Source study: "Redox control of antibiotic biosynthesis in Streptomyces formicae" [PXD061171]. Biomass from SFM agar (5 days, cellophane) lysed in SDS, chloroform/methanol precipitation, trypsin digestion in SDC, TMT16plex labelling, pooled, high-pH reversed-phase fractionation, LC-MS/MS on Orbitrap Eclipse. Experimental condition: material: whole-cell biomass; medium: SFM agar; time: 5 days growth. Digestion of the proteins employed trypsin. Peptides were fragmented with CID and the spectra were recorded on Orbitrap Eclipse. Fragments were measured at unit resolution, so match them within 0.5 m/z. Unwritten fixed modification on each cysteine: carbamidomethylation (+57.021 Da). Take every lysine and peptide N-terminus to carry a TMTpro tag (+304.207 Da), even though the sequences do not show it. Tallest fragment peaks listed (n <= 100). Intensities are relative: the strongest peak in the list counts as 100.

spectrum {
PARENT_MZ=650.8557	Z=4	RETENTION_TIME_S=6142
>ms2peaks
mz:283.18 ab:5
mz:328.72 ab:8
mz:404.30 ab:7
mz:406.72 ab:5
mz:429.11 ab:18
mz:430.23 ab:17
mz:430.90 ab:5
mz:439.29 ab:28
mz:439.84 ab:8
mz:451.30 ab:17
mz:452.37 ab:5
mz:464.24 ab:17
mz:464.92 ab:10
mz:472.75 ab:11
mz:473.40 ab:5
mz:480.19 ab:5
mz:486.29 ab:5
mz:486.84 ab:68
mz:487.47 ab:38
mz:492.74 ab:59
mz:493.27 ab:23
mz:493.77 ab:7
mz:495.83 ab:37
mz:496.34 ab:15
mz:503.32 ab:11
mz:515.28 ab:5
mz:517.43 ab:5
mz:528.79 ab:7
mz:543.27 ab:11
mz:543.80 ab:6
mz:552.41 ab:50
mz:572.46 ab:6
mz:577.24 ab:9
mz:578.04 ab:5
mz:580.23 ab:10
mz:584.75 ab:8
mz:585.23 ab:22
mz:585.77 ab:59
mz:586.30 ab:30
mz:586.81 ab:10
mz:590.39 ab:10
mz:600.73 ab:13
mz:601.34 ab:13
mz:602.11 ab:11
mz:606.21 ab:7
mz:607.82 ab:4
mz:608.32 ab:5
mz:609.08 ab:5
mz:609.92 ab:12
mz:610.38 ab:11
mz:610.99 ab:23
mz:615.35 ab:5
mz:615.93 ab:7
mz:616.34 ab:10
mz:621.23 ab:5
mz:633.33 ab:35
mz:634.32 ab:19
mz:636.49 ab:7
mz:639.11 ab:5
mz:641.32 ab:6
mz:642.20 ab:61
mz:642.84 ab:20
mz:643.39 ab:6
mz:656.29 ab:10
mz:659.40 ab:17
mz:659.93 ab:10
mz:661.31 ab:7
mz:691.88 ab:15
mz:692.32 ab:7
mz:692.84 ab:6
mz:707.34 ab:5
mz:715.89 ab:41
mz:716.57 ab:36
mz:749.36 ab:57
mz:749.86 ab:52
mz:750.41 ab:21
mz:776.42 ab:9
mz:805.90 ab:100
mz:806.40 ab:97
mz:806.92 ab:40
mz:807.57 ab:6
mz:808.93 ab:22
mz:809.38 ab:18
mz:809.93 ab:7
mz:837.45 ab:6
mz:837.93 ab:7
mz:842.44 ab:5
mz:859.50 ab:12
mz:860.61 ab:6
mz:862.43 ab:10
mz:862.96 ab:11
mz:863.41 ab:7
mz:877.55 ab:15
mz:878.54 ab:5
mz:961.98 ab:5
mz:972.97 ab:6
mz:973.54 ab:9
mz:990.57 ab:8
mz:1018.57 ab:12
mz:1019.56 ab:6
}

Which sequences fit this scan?
VVSADTLIDVIWGDRPPDTAR, 99%

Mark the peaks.
805.90 y14++, 642.20 y11++, 585.77 y10++, 492.74 y9++, 749.36 y13++, 715.89 b11++, 808.93 b12++, 659.40 b10++, 464.24 y8++, 877.55 b6+, 691.88 y12++, 859.50 b6-H2O+, 862.96 y15++, 503.32 b2+, 656.29 y6+, 590.39 b3+, 776.42 b5+, 990.57 b7+, 328.72 y6++, 661.31 b4+, 404.30 b1+, 572.46 b3-H2O+, 860.61 b6-H2O+ iso1, 878.54 b6+ iso1

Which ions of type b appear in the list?
b1, b2, b3, b4, b5, b6, b7, b10, b11 and b12.

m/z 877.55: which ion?
m/z 877.55 is b6+: the first 6 residues (VVSADT), charge 1+.

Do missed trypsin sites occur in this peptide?
The peptide contains none.

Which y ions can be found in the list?
y6, y8, y9, y10, y11, y12, y13, y14 and y15.